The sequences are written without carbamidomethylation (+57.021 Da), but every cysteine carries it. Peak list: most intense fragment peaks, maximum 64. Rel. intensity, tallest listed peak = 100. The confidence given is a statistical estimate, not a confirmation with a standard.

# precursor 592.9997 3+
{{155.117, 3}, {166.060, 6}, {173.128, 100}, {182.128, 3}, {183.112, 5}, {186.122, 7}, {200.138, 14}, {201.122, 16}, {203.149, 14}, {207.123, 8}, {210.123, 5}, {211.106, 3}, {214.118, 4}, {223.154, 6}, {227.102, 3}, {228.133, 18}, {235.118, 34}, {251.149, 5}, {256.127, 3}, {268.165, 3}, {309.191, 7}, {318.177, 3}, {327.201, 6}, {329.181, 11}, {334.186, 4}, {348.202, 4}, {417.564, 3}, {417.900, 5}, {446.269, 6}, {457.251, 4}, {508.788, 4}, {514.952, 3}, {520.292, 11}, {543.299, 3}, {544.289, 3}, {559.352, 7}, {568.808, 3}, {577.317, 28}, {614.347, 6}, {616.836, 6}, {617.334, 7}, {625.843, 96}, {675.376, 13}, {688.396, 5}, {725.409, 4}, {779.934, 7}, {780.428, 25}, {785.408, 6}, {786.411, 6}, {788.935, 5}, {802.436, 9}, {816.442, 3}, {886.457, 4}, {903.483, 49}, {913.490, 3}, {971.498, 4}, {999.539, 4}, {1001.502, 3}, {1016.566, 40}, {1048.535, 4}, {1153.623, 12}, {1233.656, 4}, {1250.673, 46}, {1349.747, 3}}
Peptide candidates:
1. TVQVVPHITNEIKDR[Dimethyl] - high
Share of listed intensity explained: 87%
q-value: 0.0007
Species: Flavobacterium johnsoniae
Measured neutral mass: 1775.977 Da
Stretches of unproven order: T1-V2
Interpreted peaks: 173.128 a2; 625.843 y10++; 903.483 y7; 1250.673 y10; 1016.566 y8; 235.118 internal-PH; 577.317 y9++; 780.428 y13-NH3++; 228.133 internal-VQ; 201.122 b2; 203.149 y1; 200.138 internal-VQ-CO; 675.376 y11++; 1153.623 y9; 329.181 b3; 802.436 y6; 207.123 internal-PH-CO; 779.934 y13-H2O++; 559.352 y4; 186.122 y1-NH3; 617.334 y10-NH3++; 786.411 y6-NH3 13C; 785.408 y6-NH3; 223.154 internal-HI-CO; 327.201 internal-VQV; 616.836 y10-H2O++; 446.269 y3; 788.935 y13++; 688.396 y5; 183.112 b2-H2O; 251.149 internal-HI; 508.788 y8++; 999.539 y8-NH3; 348.202 internal-PHI; 1233.656 y10-NH3; 334.186 internal-VPH; 886.457 y7-NH3; 318.177 y2; 1349.747 y11; 568.808 y9-NH3++

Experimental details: Sample organism: Flavobacterium johnsoniae UW101. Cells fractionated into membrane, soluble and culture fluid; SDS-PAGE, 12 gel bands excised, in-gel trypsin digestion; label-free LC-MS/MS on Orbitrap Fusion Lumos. Conditions of this sample: strain: UW101; material: soluble fraction; extract: SDS-PAGE gel bands, trypsin digest. The proteins underwent trypsin digestion. Acquisition was done on Orbitrap Fusion Lumos.